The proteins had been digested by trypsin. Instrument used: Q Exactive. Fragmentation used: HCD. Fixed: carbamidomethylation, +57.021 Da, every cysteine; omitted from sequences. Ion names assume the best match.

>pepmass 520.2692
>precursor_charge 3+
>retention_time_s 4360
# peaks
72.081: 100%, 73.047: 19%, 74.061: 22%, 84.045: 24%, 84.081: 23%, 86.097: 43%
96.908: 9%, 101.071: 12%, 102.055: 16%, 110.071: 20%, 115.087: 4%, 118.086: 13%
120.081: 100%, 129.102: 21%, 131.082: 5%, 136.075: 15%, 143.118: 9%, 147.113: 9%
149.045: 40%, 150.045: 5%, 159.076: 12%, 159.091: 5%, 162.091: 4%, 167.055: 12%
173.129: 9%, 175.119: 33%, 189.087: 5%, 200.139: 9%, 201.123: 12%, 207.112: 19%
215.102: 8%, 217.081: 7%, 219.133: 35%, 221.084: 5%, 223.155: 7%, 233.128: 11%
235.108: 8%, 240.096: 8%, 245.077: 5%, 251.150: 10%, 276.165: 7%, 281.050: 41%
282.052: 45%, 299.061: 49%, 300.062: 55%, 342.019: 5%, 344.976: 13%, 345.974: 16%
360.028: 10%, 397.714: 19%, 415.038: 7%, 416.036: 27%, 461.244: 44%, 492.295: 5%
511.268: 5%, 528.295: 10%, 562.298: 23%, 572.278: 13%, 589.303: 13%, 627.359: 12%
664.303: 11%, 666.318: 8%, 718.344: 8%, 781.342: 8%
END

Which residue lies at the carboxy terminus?
Arginine [R].

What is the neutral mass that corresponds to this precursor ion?
1557.786 Da, from (m/z − 1.00728) × 3.

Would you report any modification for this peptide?
Negative.

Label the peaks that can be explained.
175.119: y1
276.165: y2
461.244: y4
589.303: y5
718.344: y6
528.295: b4
627.359: b5
572.278: y5-NH3
511.268: b4-NH3
72.081: immonium V
74.061: immonium T
84.045: immonium E-H2O
84.081: immonium K-NH3
101.071: immonium Q
102.055: immonium E
159.091: immonium W

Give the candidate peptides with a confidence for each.
KNWVVVDEQGQTR
Probability correct: 99%
Close rivals: none

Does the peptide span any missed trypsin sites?
1, namely after K1.

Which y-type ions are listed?
y1, y2, y4, y5 and y6.

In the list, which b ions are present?
b4 and b5.